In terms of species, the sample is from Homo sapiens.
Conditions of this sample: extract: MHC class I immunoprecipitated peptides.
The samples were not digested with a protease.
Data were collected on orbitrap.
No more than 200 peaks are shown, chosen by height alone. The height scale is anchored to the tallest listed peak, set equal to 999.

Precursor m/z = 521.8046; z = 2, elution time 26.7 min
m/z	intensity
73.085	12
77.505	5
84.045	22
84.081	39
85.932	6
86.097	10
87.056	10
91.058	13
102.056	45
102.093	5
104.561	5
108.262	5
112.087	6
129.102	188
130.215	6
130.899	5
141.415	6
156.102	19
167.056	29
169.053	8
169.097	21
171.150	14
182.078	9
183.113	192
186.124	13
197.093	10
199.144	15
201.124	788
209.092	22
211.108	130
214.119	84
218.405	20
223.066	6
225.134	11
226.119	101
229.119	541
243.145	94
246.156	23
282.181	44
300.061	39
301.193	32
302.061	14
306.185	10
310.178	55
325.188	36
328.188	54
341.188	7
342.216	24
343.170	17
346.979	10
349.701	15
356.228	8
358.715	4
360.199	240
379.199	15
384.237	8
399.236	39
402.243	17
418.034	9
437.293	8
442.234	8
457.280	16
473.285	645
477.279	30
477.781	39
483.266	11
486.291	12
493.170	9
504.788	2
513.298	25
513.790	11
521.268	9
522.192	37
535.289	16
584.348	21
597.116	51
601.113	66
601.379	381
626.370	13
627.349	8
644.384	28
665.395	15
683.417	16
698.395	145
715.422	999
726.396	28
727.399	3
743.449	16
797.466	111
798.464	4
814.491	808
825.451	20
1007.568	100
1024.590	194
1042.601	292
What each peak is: 246.156 is y2 +RA, 360.199 is y3 +N, 473.285 is y4 +I, 601.379 is y5 +K, 301.193 is y5²⁺, 715.422 is y6 +N, 814.491 is y7 +V, 457.280 is y8²⁺ +V, 229.119 is b2 +EV, 328.188 is b3 +V, 442.234 is b4 +N, 683.417 is b6 +KI, 399.236 is b7²⁺ +N, 477.279 is b8²⁺ +R, 343.170 is y3-NH3, 584.348 is y5-NH3, 698.395 is y6-NH3, 349.701 is y6-NH3²⁺, 211.108 is b2-H2O, 310.178 is b3-H2O, 665.395 is b6-H2O, 102.056 is a1, 201.124 is a2, 513.298 is parent-NH3²⁺, 1042.601 is parent, 171.150 is int VV-CO, 186.124 is int VN-CO, 199.144 is int VV, 214.119 is int VN, 243.145 is int NK, 342.216 is int VNK, 356.228 is int NKI, 384.237 is int INR, 84.045 is imm(E-H2O), 84.081 is imm(K-NH3), 86.097 is imm(L/I), 87.056 is imm(N), 112.087 is imm(R-NH3)
Proposed peptide: EVVNKINRA
Confidence: very strong
Chemical formula: C44H79N15O14 | Calculated monoisotopic mass: 1041.5931 Da | Explained intensity: 77% | Bonds covered: 8 of 8 | Observed mass: 1041.595 Da